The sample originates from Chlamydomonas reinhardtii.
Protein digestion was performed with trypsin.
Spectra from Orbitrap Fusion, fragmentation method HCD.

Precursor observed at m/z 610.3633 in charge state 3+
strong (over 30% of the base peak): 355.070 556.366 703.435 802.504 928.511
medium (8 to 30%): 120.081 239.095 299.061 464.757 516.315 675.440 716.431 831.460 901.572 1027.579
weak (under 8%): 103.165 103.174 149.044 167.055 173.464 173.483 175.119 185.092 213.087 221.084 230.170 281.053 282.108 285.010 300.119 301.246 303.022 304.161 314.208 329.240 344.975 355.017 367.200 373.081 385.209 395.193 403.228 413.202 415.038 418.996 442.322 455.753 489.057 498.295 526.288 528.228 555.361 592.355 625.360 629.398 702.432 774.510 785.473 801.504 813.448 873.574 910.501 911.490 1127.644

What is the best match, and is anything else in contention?
[+229.1629]-VLNFVVPDSLLVER 0.99

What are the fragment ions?
y_8 (928.511), b_4 (703.435), b_5 (802.504), b_3 (556.366), y_6 (716.431), y_7 (831.460), b_6 (901.572), y_9 (1027.579), immonium F (120.081), y_8²⁺ (464.757), a_4 (675.440), y_4 (516.315), a_5 (774.510), y_1 (175.119), internal PD (213.087), internal PDS (300.119), b_2 (442.322), y_3 (403.228), y_5 (629.398), b_1 (329.240), internal PD-CO (185.092), y_8-NH3 (911.490), internal PDSL (413.202), a_6 (873.574), y_8-H2O²⁺ (455.753), y_2 (304.161), y_8-H2O (910.501), internal PDSLL (526.288), whole tag (230.170), internal PDSLLV (625.360), a_1 (301.246), y_7-H2O (813.448), internal PDS-H2O (282.108), b_5-NH3 (785.473), internal SLL (314.208)

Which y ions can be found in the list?
y1, y2, y3, y4, y5, y6, y7, y8 and y9.

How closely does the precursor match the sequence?
+1.1 ppm, based on a calculated m/z of 610.3627.